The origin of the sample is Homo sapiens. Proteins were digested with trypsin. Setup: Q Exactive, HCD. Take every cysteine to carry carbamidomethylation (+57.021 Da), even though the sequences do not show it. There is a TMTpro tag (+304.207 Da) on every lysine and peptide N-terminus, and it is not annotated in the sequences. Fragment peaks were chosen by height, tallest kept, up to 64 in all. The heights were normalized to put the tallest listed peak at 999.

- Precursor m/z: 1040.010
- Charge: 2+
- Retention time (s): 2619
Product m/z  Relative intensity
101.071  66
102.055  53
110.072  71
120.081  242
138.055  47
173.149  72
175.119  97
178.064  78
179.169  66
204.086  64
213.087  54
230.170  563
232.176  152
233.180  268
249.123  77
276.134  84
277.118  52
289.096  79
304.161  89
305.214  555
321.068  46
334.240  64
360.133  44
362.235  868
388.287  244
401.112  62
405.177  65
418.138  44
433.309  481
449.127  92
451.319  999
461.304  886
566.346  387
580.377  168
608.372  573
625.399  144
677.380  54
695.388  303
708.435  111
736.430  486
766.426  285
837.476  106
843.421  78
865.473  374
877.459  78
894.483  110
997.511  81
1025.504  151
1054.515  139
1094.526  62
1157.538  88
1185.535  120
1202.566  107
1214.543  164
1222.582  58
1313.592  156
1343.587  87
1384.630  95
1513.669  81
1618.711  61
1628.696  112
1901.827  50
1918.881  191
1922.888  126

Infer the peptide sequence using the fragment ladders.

The 2+ precursor ion, m/z 1040.010, has neutral mass 2078.005 Da.

Take water plus a proton (19.018) as the start and read the y series from the C-terminus:
y1 451.319: +432.301 = K(+304.21)
y2 566.346: +115.027 = D
y3 695.388: +129.042 = E
y4 766.426: +71.038 = A
y5 894.483: +128.057 = Q
y6 1054.515: +160.032 = C(+57.02)
y7 1214.543: +160.028 = C(+57.02)
y8 1343.587: +129.044 = E
y10 1618.711: +275.124 = tentatively F + Q, order unknown
From the last y ion to the whole peptide (MH+): 460.30 = tentatively R, or G + V, after taking off the terminal +304.21, order unknown

b series from the N-terminal end, starting value H+ (1.007):
b1 362.235: +361.228 = G with the terminal +304.21
b2 461.304: +99.069 = V
b3 608.372: +147.068 = F
b4 736.430: +128.058 = Q
b5 865.473: +129.043 = E
b6 1025.504: +160.031 = C(+57.02)
b7 1185.535: +160.031 = C(+57.02)
b8 1313.592: +128.057 = Q
b9 1384.630: +71.038 = A
b10 1513.669: +129.039 = E
b11 1628.696: +115.027 = D
Gap from the last b ion to MH+ - H2O: 432.31 = K(+304.21)

The spectrum matches GVFQECCQAEDK, whose calculated mass is 2078.006 Da.

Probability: 99%
Annotated peaks: 451.319 -> y1 | 461.304 -> b2 | 362.235 -> b1 | 608.372 -> b3 | 305.214 -> cleaved tag | 736.430 -> b4 | 433.309 -> a2 | 566.346 -> y2 | 865.473 -> b5 | 695.388 -> y3 | 766.426 -> y4 | 120.081 -> imm. F | 580.377 -> a3 | 1214.543 -> y7 | 1313.592 -> b8 | 1025.504 -> b6 | 1054.515 -> y6 | 1185.535 -> b7 | 1628.696 -> b11 | 708.435 -> a4 | 894.483 -> y5 | 837.476 -> a5 | 1384.630 -> b9 | 449.127 -> internal CCQ | 1157.538 -> a7 | 1343.587 -> y8 | 276.134 -> internal FQ | 1513.669 -> b10 | 997.511 -> a6 | 289.096 -> internal CQ | 877.459 -> y5-NH3 | 101.071 -> imm. Q | 405.177 -> internal FQE | 334.240 -> a1 | 1618.711 -> y10 | 677.380 -> y3-H2O | 102.055 -> imm. E | 321.068 -> internal CC | 360.133 -> internal CQA | 418.138 -> internal QEC